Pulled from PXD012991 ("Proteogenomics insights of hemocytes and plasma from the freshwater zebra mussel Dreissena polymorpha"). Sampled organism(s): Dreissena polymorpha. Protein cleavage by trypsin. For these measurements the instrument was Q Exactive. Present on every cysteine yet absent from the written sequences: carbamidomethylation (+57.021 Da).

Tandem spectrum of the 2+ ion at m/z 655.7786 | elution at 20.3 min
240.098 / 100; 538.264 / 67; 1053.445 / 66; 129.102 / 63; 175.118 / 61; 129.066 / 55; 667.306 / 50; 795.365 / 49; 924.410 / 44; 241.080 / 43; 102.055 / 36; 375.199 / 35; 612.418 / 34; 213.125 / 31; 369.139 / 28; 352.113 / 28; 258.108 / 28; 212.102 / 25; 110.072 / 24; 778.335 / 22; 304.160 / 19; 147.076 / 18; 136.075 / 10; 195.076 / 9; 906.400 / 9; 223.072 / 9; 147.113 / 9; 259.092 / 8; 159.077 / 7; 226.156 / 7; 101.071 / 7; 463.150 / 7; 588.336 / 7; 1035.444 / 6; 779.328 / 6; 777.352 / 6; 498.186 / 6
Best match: EQEEQEYAER
Posterior probability: 99%
Chemical formula: C53H79N15O24
Theoretical neutral mass: 1309.5422 Da
Cleavages seen: 8 of 9
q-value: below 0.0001
Protein: Eukaryotic translation initiation factor 3 subunit A (DPMN_164992, A0A9D4EW33)
Location: 841-850
Neutral mass: 1309.543 Da
Stretches of unproven order: E1-Q2
Peak labels: 101.071 imm(Q) | 102.055 a1 | 136.075 imm(Y) | 175.118 y1 | 240.098 b2-H2O | 241.080 b2-NH3 | 258.108 b2 | 259.092 internal-EE | 304.160 y2 | 369.139 b3-H2O | 375.199 y3 | 498.186 b4-H2O | 538.264 y4 | 667.306 y5 | 777.352 y6-H2O | 778.335 y6-NH3 | 795.365 y6 | 906.400 y7-H2O | 924.410 y7 | 1035.444 y8-H2O | 1053.445 y8